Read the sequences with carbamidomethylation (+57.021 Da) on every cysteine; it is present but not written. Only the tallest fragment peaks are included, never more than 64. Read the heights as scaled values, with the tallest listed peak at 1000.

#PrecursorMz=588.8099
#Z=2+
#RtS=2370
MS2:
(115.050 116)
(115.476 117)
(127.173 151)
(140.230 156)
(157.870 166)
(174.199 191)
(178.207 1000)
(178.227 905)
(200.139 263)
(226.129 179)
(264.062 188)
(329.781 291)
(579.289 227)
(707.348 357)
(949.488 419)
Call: NIK[GG]QAEFGR
Match confidence: good, 90%
Mods: a diglycine remnant of ubiquitin on K3
Monoisotopic mass: 1175.6047 Da
Share of listed intensity explained: 27%
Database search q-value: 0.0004
Residues the ladder does not order: N1-I2, A5-R9
Peak annotations: 579.29 = y5; 707.35 = y6; 949.49 = y7; 200.14 = a2

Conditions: Species: Homo sapiens. Experimental condition: strain: HEK293T; material: cells; genotype: mysterin ATPase mutant (K2426A/K2775A) overexpression; extract: K-ε-GG ubiquitin remnant peptide enrichment. The proteins had been digested by trypsin. Instrument: Orbitrap Fusion Lumos, HCD.